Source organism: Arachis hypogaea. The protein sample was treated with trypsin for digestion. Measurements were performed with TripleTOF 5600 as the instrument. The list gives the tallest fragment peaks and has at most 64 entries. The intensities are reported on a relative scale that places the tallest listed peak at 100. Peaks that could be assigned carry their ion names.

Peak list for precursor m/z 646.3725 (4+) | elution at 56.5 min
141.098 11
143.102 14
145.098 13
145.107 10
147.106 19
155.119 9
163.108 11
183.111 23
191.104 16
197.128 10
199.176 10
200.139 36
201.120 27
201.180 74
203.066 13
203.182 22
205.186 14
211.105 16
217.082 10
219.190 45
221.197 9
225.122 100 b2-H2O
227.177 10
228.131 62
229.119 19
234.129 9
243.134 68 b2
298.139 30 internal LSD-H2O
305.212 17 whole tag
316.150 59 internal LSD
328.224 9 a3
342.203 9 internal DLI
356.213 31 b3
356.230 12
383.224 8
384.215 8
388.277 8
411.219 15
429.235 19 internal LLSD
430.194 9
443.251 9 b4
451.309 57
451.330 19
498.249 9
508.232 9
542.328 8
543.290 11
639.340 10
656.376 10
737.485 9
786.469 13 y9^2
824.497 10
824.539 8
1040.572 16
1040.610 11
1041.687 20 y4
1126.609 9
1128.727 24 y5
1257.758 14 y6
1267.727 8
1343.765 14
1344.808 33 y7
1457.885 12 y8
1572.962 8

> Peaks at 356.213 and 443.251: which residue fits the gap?
Observed 87.038, residue mass 87.032, matched to serine (S).

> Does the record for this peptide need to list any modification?
Yes. Modification(s): acetylation on the N-terminus, an iTRAQ 8-plex tag on K17 and an iTRAQ 8-plex tag on K18.

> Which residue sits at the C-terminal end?
K, that is, lysine.

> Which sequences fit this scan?
[Acetyl]-SLLSDLINLNLSESGTK[iTRAQ8plex]K[iTRAQ8plex] [very strong, 99%]